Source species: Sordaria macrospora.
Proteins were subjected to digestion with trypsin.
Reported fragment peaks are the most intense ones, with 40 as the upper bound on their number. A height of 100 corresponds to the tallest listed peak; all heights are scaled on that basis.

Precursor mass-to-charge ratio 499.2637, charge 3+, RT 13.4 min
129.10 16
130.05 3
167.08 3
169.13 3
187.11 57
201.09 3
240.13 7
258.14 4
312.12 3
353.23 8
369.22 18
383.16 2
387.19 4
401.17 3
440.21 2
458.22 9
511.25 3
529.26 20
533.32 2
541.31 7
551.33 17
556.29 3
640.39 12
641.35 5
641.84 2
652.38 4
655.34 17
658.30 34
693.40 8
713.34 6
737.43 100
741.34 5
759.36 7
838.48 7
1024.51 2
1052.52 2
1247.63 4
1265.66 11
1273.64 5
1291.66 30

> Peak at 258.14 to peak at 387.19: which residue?
The separation is 129.05, consistent with glutamate (E) at residue mass 129.04.

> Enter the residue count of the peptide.
Peptide length = 14 residues.

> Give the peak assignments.
y2 187.11, y5 541.31, y6 640.39, y7 737.43, y7²⁺ 369.22, y8 838.48, b2 258.14, b3 387.19, b4 458.22, b5 529.26, b6 658.30, b7 759.36, b10²⁺ 556.29, b12²⁺ 655.34, b2-H2O 240.13, b4-H2O 440.21, b5-H2O 511.25, b7-H2O 741.34, b12-H2O 1291.66, internal EA 201.09, internal PVR 353.23, internal EEAA 401.17, internal PVRPT 551.33

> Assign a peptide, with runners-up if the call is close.
KEEAAETPVRPTPA
Confidence: almost certain, 99%